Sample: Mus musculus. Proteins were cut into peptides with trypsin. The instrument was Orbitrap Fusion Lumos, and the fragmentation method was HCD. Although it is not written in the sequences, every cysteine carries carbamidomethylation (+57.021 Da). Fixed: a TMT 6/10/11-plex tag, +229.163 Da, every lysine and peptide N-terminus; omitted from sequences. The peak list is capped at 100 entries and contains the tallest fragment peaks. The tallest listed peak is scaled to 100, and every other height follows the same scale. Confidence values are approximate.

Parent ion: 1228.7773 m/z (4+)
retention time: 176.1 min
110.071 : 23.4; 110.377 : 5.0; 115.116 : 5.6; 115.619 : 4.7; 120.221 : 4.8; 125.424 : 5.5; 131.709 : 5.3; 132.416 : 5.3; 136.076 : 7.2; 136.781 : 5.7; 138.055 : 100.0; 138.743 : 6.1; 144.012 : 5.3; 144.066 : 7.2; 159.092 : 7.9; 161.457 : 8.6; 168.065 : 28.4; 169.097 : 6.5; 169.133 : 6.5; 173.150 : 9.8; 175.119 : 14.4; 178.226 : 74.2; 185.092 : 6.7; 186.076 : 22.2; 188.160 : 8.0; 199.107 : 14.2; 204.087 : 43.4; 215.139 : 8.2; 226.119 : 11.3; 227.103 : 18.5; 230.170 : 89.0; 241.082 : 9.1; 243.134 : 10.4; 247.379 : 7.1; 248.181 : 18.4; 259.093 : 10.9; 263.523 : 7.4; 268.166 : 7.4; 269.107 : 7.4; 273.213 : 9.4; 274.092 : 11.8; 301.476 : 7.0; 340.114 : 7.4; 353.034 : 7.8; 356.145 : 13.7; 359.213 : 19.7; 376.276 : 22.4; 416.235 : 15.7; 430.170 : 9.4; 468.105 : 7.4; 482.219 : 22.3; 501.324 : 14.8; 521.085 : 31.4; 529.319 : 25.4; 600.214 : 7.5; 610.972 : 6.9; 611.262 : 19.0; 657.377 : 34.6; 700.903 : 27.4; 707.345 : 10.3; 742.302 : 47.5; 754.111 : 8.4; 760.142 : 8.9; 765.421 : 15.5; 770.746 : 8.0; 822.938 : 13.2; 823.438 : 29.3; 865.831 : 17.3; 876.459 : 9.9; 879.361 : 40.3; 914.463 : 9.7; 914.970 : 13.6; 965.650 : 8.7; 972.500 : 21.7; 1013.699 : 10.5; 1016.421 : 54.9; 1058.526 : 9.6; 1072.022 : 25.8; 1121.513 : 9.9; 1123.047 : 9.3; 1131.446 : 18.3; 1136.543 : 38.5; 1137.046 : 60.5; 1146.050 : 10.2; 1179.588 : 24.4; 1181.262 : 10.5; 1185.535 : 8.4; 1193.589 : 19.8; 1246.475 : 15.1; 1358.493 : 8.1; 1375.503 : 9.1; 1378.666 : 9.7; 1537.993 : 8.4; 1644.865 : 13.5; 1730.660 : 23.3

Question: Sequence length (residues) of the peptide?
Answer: A total of 37 residues.

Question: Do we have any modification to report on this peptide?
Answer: Yes. To report: phosphorylation on S12.

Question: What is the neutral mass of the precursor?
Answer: Taking the proton mass 1.00728 off the m/z and then multiplying by 4 gives 4911.080 Da.

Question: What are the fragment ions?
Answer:
230.17,cleaved tag
1137.05,b16-H3PO4++ isotope
1016.42,y7
742.30,y5
879.36,y6
1136.54,b16-H3PO4++
657.38,b4
700.90,b8++
1072.02,b15-H3PO4++
529.32,b3
110.07,immonium H
1730.66,y13
482.22,y3
972.50,b6
359.21,b1
611.26,y4
1131.45,y8
865.83,y13++
416.24,b2
765.42,b9++
1246.48,y9
501.32,a3
175.12,y1
356.15,int. PEE
914.97,b12-H3PO4++ isotope
1644.87,b10
822.94,b10++
1378.67,b20-H3PO4++
914.46,b12-H3PO4++
1185.54,b16++
1358.49,y10-NH3
159.09,immonium W
600.21,int. PEEED

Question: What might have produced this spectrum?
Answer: EGIQWEAKEDNS(+79.97)EGEEILEEVGGDPEEEDDHHMEFCR
Confidence: 99%

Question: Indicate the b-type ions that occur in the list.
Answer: b1, b2, b3, b4, b6, b8, b9, b10 and b16.